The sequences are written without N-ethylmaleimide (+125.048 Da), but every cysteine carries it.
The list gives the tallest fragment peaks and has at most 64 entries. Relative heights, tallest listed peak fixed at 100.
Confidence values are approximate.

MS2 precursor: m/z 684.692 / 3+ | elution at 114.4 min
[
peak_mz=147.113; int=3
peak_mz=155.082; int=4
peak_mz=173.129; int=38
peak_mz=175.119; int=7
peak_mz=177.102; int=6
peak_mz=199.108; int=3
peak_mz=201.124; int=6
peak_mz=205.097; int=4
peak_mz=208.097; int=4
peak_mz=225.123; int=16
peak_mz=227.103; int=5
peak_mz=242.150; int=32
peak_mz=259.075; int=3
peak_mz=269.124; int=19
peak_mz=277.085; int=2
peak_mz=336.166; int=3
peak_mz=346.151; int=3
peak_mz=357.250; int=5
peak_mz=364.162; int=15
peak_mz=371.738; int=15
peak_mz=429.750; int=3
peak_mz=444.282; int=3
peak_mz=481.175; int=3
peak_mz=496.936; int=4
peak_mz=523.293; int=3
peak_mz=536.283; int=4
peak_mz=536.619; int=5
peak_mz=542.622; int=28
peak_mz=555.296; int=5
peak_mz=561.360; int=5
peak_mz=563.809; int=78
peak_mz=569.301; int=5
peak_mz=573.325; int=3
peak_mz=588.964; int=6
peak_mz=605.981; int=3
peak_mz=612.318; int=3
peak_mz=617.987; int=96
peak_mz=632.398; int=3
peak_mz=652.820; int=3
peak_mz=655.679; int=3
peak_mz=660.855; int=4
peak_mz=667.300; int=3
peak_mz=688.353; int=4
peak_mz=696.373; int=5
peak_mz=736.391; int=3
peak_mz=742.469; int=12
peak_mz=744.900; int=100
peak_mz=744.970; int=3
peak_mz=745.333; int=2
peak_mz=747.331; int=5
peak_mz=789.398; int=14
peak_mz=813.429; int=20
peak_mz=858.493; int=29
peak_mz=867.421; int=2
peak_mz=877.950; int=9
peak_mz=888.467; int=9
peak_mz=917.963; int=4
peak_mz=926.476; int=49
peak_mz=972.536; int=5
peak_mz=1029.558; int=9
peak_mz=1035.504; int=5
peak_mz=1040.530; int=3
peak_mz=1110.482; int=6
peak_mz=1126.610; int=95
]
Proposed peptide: SLPEHPAFQSTDGIGALRR
How sure: 0.99
Formula: C89H142N28O28
Theoretical neutral mass: 2051.0548 Da
Share of listed intensity explained: 49%
Bonds covered: 10 of 18
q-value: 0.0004
From protein: GH16847p (Tbc1d8-9, Q9VP46)
Observed mass: 2051.054 Da
Peak assignments:
744.900  y14^2
617.987  y17^3
926.476  y17^2
173.129  a2
242.150  IGA internal
813.429  y15^2
364.162  PEH internal
371.738  y7^2
742.469  y7
877.950  y16^2
175.119  y1
201.124  b2
696.373  y13^2
917.963  y17-NH3^2
660.855  y12^2
346.151  PEH-H2O internal
736.391  y14-NH3^2
523.293  y10^2
655.679  y18^3

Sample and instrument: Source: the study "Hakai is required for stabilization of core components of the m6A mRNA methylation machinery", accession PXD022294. Source species: Drosophila melanogaster. The sample: strain: S2R+; material: cells; genotype: control knockdown (lacZ dsRNA). Enzyme: trypsin. Spectra from Q Exactive Plus, fragmentation method HCD.